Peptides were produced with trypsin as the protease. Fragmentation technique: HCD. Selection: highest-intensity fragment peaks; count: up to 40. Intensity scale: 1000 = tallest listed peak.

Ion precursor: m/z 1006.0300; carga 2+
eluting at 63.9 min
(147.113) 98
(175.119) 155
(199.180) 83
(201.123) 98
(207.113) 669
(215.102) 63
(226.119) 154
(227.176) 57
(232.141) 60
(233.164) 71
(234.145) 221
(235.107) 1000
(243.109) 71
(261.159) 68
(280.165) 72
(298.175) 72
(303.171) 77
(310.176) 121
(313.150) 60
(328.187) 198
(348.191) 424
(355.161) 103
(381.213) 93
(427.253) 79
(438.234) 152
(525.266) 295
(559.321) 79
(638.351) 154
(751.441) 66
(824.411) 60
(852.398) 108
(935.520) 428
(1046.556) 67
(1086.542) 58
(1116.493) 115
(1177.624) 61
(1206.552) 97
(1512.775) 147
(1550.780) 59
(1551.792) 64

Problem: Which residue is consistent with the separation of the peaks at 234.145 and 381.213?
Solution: The observed gap, 147.068, agrees with the residue mass of phenylalanine (F), 147.068.

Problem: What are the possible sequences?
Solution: SFLLSGTQNQPSLLSGFSK
Est. probability: 0.99
Other contenders: none close

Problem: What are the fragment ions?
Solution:
y1 147.113
y2 234.145
y3 381.213
y4 438.234
y5 525.266
y6 638.351
y7 751.441
y9 935.520
y11 1177.624
y15 1550.780
b2 235.107
b3 348.191
y10-NH3 1046.556
a2 207.113
int(LL-CO) 199.180
int(LS) 201.123
int(QP) 226.119
int(LL) 227.176
int(FL-CO) 233.164
int(QN) 243.109
int(FL) 261.159
int(PSL-H2O) 280.165
int(PSL) 298.175
int(QPS) 313.150
y15 isotope 1551.792